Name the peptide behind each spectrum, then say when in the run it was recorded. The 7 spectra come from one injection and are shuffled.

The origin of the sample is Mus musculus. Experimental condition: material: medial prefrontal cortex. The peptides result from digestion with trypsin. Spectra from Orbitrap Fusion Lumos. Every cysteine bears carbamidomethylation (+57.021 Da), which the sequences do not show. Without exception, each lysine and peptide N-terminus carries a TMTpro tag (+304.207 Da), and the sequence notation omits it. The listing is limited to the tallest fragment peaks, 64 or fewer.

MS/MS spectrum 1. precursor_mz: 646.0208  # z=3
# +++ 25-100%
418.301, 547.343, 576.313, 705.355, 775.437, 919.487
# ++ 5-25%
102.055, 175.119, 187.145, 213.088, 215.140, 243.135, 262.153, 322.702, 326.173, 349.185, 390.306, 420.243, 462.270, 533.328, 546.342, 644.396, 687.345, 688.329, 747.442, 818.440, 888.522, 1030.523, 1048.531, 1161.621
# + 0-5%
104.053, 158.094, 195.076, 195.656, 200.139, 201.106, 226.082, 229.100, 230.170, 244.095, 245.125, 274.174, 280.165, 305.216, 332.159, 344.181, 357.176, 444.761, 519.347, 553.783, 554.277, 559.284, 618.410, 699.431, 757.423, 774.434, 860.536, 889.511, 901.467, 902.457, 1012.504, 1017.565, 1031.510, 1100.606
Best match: IEPMLETLENLSSR
Probability correct: 99%
Not ruled out: none
Explained peaks: 102.055 [imm(E)], 104.053 [imm(M)], 158.094 [y1-NH3], 175.119 [y1], 187.145 [int TL-CO], 201.106 [int PM-CO], 215.140 [int TL], 226.082 [int EN-H2O], 229.100 [int PM], 243.135 [int LE], 244.095 [int EN], 245.125 [y2-NH3], 262.153 [y2], 305.216 [cleaved tag], 326.173 [int LET-H2O], 332.159 [y3-NH3], 344.181 [int LET], 349.185 [y3], 357.176 [int LEN], 390.306 [a1], 418.301 [b1], 462.270 [y4], 519.347 [a2], 547.343 [b2], 559.284 [y5-NH3], 576.313 [y5], 644.396 [b3], 687.345 [y6-H2O], 688.329 [y6-NH3], 705.355 [y6], 747.442 [a4], 757.423 [b4-H2O], 775.437 [b4], 818.440 [y7], 888.522 [b5], 902.457 [y8-NH3], 919.487 [y8], 1017.565 [b6], 1030.523 [y9-H2O], 1031.510 [y9-NH3], 1048.531 [y9], 1100.606 [b7-H2O], 1161.621 [y10]
RT: 58.8 min

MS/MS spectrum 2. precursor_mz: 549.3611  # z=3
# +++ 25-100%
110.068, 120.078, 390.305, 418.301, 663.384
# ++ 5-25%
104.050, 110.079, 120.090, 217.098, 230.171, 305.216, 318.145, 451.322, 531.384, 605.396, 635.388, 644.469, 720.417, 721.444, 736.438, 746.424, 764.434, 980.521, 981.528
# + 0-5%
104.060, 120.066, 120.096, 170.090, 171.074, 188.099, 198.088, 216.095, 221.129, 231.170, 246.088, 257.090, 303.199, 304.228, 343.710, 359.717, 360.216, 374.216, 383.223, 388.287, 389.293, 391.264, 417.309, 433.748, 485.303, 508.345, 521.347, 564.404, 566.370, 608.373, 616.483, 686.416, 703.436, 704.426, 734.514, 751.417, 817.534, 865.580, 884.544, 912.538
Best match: LLIHMGLLK
Probability correct: 99%
Not ruled out: none
Explained peaks: 305.216 [cleaved tag], 390.305 [a1], 391.264 [b4^2], 418.301 [b1], 451.322 [y1], 485.303 [b6^2], 531.384 [b2], 564.404 [y2], 616.483 [a3], 644.469 [b3], 734.514 [y4]
RT: 48.9 min

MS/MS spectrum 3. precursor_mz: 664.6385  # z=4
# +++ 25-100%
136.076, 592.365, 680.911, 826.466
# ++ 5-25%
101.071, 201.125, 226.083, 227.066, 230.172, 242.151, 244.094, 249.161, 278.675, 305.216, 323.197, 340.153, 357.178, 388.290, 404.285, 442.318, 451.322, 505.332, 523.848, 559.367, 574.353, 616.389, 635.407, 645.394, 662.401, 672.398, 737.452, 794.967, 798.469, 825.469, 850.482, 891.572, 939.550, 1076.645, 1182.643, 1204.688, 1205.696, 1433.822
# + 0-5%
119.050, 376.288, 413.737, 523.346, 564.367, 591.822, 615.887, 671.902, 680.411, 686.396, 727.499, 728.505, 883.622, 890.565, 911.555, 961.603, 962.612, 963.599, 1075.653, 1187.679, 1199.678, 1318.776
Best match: VTSAYLQDIENAYKK
Probability correct: 99%
Not ruled out: none
Explained peaks: 101.071 [imm(Q)], 136.076 [imm(Y)], 242.151 [int LQ], 244.094 [int QD], 305.216 [cleaved tag], 357.178 [int LQD], 376.288 [a1], 404.285 [b1], 442.318 [y2^2], 451.322 [y1], 505.332 [b2], 523.848 [y3^2], 559.367 [y4^2], 564.367 [a3], 574.353 [b3-H2O], 592.365 [b3], 616.389 [y5^2], 645.394 [b4-H2O], 671.902 [y6-H2O^2], 672.398 [y6-NH3^2], 680.911 [y6^2], 737.452 [y7^2], 794.967 [y8^2], 798.469 [a5], 826.466 [b5], 850.482 [y9-NH3^2], 883.622 [y2], 911.555 [a6], 939.550 [b6], 1182.643 [b8]
RT: 47.7 min

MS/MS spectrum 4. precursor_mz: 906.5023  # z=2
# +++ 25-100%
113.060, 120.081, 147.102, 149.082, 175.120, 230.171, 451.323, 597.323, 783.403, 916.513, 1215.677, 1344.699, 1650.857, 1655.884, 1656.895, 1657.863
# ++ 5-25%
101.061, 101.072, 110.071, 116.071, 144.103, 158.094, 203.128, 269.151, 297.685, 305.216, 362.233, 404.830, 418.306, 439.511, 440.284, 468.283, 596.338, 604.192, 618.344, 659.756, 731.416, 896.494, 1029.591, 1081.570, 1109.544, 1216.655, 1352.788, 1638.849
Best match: YEWIGQLMGAALR
Probability correct: 90%
Not ruled out: none
Explained peaks: 101.072 [imm(Q)], 158.094 [y1-NH3], 175.120 [y1], 305.216 [cleaved tag], 440.284 [a1], 468.283 [b1], 597.323 [b2], 618.344 [y6], 731.416 [y7], 783.403 [b3], 896.494 [b4], 916.513 [y9], 1029.591 [y10], 1081.570 [b6], 1215.677 [y11], 1344.699 [y12]
RT: 59.5 min

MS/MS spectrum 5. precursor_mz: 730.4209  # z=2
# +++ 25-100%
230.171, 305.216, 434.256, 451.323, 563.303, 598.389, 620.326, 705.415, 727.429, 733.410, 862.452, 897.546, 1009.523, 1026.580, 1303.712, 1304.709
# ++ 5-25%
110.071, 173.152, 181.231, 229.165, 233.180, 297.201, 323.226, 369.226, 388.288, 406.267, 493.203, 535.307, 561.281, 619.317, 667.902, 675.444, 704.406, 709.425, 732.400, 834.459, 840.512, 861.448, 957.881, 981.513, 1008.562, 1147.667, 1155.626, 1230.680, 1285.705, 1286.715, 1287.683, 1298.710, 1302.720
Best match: EEGIEFK
Probability correct: 99%
Not ruled out: none
Explained peaks: 305.216 [cleaved tag], 406.267 [a1], 434.256 [b1], 451.323 [y1], 535.307 [a2], 563.303 [b2], 598.389 [y2], 620.326 [b3], 705.415 [a4], 709.425 [y3-H2O], 727.429 [y3], 733.410 [b4], 834.459 [a5], 840.512 [y4], 862.452 [b5], 897.546 [y5], 1008.562 [y6-H2O], 1009.523 [b6], 1026.580 [y6]
RT: 36.1 min

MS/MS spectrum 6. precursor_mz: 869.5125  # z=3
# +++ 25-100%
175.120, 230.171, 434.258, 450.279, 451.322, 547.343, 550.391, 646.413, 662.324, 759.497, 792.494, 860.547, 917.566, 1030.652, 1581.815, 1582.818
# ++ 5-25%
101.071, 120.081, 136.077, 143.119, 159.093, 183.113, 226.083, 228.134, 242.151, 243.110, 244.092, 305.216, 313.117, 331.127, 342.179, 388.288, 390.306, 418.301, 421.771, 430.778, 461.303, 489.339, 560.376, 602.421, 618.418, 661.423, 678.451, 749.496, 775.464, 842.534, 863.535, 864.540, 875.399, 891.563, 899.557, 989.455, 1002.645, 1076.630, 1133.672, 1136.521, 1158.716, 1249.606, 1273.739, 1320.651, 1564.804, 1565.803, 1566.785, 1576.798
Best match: ELVLTGLQDSLNQVNQVK
Probability correct: 99%
Not ruled out: none
Explained peaks: 101.071 [imm(Q)], 228.134 [int LN], 242.151 [int LQ], 243.110 [int NQ], 244.092 [int QD], 305.216 [cleaved tag], 313.117 [int QDS-H2O], 331.127 [int QDS], 342.179 [int NQV], 434.258 [b1], 451.322 [y1], 547.343 [b2], 550.391 [y2], 618.418 [a3], 646.413 [b3], 661.423 [y3-NH3], 678.451 [y3], 759.497 [b4], 775.464 [y4-NH3], 792.494 [y4], 842.534 [b5-H2O], 860.547 [b5], 891.563 [y5], 899.557 [b6-H2O], 917.566 [b6], 1030.652 [b7], 1133.672 [y7], 1158.716 [b8], 1273.739 [b9]
Likely co-fragmented peptide: LALFNPDVSWDR, 2+, precursor 868.97. Ions: 175.120 [y1], 489.339 [b2], 602.421 [b3], 662.324 [y5], 749.496 [b4], 863.535 [b5]
RT: 55.0 min

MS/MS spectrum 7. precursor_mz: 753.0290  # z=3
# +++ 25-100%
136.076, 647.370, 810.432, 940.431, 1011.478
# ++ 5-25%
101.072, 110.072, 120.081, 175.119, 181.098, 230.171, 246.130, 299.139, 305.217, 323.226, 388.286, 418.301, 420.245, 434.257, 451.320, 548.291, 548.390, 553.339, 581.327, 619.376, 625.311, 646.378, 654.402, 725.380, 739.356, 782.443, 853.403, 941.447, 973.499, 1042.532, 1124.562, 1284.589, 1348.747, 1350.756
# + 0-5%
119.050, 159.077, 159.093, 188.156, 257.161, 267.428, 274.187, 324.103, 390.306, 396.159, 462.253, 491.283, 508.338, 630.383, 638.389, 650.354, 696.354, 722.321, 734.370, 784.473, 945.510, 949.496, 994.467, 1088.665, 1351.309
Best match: DAGVYYCLASNNYGMVR
Probability correct: 99%
Not ruled out: none
Explained peaks: 136.076 [imm(Y)], 159.077 [int AS], 175.119 [y1], 257.161 [y2-NH3], 274.187 [y2], 305.217 [cleaved tag], 324.103 [int YC], 420.245 [b1], 462.253 [y4], 491.283 [b2], 548.291 [b3], 619.376 [a4], 625.311 [y5], 647.370 [b4], 722.321 [y6-NH3], 739.356 [y6], 782.443 [a5], 810.432 [b5], 853.403 [y7], 940.431 [y8], 973.499 [b6], 1011.478 [y9], 1124.562 [y10], 1284.589 [y11]
RT: 44.3 min